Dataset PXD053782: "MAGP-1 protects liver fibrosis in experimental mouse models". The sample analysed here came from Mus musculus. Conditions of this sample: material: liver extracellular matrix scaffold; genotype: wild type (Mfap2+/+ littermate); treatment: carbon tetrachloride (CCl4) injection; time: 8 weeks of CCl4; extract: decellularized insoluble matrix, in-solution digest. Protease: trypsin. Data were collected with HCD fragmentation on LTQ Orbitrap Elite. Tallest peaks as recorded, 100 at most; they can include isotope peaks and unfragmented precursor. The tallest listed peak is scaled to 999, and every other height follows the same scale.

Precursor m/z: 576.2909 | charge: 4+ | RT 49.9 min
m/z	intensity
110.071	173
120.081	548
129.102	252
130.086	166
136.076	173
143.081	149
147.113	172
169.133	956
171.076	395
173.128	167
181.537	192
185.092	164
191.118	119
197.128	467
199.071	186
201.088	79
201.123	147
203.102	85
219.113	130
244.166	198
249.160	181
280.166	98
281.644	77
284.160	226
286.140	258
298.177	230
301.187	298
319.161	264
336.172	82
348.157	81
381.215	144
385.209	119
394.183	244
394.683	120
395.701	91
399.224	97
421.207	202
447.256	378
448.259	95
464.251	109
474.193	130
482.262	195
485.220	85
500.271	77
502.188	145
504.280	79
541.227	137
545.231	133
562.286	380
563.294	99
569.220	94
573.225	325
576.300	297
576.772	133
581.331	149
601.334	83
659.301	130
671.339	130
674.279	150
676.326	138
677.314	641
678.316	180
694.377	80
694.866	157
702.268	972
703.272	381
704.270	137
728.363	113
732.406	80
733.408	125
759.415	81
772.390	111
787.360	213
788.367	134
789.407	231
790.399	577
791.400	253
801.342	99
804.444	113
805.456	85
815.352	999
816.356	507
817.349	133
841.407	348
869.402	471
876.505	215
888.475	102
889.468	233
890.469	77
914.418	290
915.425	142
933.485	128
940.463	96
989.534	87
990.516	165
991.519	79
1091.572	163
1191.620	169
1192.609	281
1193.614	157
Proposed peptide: GC(+57.02)FHAEIVPVTTTVLN(+0.98)DKGDK, 0.98
Modified residues: carbamidomethylation on C2 and deamidation on N16
Elemental formula: C100H160N26O34S
Error: +1.5 ppm
Matched intensity: 52%
Protein's organism: Mus musculus
Marked peaks: b7 = 815.352, b6 = 702.268, y6 = 677.314, y7 = 790.399, immonium F = 120.081, b7 13C = 816.356, b6 13C = 703.272, y5 = 562.286, y4 = 447.256, b5 = 573.225, b8 = 914.418, y11 = 1192.609, y3 = 319.161, y7 13C = 791.400, y1-H2O = 129.102, y8 = 889.468, int PVT = 298.177, a7 = 787.360, y6 13C = 678.316, immonium H = 110.071, y1 = 147.113, y1-NH3 = 130.086, y9 = 990.516, y10 = 1091.572, y11 13C = 1193.614, y13 2+ = 694.866, b4 = 502.188, b8 13C = 915.425, b6 13C2 = 704.270, a7 13C = 788.367, a5 = 545.231, a4 = 474.193, y6-H2O = 659.301, y7-H2O = 772.390, y5 13C = 563.294, int PVT-H2O = 280.166, int PVTT = 399.224, y4 13C = 448.259, y7 2+ = 395.701, y9 13C = 991.519, y8 13C = 890.469, int PVTTT = 500.271, y5 2+ = 281.644